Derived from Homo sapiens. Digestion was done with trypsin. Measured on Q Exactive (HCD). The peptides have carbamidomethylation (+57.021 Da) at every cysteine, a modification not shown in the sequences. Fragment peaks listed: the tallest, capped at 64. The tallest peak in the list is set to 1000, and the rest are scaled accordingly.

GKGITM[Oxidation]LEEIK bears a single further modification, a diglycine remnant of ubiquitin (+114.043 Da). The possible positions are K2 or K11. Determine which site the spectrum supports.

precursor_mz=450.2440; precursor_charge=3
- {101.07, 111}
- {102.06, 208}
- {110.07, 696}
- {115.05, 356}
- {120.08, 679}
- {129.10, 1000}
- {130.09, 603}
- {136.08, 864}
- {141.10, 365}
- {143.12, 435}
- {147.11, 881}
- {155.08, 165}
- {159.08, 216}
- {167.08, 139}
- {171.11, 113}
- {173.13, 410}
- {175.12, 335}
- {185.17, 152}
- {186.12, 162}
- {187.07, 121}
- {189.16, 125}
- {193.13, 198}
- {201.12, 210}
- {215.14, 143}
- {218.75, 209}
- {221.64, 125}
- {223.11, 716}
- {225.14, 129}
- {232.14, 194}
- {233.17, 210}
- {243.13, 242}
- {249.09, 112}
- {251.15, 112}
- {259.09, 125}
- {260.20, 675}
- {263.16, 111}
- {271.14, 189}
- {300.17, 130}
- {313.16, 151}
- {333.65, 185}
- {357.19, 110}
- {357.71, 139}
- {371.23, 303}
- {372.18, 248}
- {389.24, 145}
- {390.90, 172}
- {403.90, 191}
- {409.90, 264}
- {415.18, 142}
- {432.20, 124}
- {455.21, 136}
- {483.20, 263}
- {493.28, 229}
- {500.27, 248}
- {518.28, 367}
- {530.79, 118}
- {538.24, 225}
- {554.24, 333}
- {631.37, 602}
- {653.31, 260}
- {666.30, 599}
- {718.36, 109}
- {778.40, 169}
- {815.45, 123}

GK[GG]GITM[Oxidation]LEEIK, modified at K2. Placement on K2 fits y1 at 147.11, y2 at 260.20 and y5 at 631.37; placement on K11 does not.

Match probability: 0.99
Matched peaks: 147.11 is y1, 260.20 is y2, 389.24 is y3, 518.28 is y4, 631.37 is y5, 778.40 is y6, 300.17 is b2, 357.19 is b3, 718.36 is b6, 129.10 is y1-H2O, 130.09 is y1-NH3, 371.23 is y3-H2O, 500.27 is y4-H2O, 815.45 is y7-CH4SO, 372.18 is internal LEE, 102.06 is Imm-E